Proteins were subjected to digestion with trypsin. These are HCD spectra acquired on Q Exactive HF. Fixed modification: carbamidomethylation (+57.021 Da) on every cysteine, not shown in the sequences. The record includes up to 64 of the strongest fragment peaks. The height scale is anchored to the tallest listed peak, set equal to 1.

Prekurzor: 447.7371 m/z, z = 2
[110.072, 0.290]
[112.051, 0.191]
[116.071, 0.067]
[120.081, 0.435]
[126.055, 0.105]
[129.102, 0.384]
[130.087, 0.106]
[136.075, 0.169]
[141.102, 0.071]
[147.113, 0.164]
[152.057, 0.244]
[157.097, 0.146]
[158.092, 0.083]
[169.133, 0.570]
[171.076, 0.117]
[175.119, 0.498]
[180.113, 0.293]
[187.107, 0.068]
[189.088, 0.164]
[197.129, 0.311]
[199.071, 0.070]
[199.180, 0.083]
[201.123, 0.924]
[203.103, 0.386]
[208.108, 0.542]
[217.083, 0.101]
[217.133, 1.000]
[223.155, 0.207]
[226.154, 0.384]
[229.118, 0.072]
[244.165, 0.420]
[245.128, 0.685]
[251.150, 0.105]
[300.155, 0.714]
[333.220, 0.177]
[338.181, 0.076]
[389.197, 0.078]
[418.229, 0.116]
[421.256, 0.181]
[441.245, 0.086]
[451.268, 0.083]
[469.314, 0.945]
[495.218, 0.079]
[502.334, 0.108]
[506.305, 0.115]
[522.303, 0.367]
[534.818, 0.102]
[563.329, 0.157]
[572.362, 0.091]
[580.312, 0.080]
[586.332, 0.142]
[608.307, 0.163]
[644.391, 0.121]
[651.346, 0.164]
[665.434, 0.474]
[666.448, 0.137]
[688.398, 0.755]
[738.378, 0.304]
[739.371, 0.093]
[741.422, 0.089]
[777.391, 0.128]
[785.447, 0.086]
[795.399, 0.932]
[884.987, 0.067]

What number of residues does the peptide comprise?
8 residues in total.

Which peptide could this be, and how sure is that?
VGSEALYR
P(correct): 99%
Lower-ranked matches: none

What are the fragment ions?
129.10 is a2, 136.08 is imm. Y, 157.10 is b2, 158.09 is y1-NH3, 175.12 is y1, 338.18 is y2, 389.20 is y7-H2O(2+), 451.27 is y3, 522.30 is y4, 651.35 is y5, 738.38 is y6, 777.39 is y7-H2O, 795.40 is y7